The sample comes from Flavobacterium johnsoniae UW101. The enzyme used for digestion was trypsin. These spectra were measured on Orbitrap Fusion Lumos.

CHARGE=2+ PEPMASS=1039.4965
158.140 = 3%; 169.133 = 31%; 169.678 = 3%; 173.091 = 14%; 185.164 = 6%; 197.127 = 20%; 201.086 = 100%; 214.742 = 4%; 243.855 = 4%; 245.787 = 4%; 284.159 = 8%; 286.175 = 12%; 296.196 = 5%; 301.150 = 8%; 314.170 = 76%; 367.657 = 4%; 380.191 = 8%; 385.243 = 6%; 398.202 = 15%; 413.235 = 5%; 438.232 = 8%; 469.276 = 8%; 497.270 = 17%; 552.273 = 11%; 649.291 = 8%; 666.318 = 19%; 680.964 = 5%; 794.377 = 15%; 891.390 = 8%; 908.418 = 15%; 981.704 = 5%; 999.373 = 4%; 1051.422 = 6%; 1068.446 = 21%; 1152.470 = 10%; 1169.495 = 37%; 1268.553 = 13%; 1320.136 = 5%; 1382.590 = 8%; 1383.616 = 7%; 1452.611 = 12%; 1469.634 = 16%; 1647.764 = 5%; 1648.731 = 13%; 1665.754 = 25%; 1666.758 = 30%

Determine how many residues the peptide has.
20 residues.

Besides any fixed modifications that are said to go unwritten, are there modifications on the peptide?
Yes. Present: carbamidomethylation on C11.

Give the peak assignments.
438.232 -> y4; 552.273 -> y5 +N; 666.318 -> y6 +N; 794.377 -> y8 +GA; 908.418 -> y9 +N; 1068.446 -> y10 +C[Carbamidomethyl]; 1169.495 -> y11 +T; 1268.553 -> y12 +V; 1382.590 -> y13 +N; 1469.634 -> y14 +S; 1665.754 -> y16 +PV; 201.086 -> b2 +AE; 314.170 -> b3 +I; 413.235 -> b4 +V; 649.291 -> y6-NH3; 891.390 -> y9-NH3; 1051.422 -> y10-NH3; 1152.470 -> y11-NH3; 1452.611 -> y14-NH3; 1647.764 -> y16-H2O; 1648.731 -> y16-NH3; 173.091 -> a2; 286.175 -> a3; 385.243 -> a4; 169.133 -> int VP-CO; 197.127 -> int VP; 284.159 -> int PVS; 296.196 -> int VPV; 301.150 -> int VSN; 398.202 -> int PVSN; 497.270 -> int PVSNV; 1666.758 -> y16+i

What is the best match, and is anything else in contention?
AEIVPVSNVTC[Carbamidomethyl]NGANNGSFK
Est. probability: 0.99

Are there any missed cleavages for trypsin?
Missed cleavages: none.

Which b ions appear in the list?
b2, b3 and b4.

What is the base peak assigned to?
The ion observed at m/z 201.086 is b2. It represents the first 2 residues (AE), charge 1+.

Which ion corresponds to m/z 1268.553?
m/z 1268.553, ion y12, the last 12 residues (VTCNGANNGSFK), charge 1+.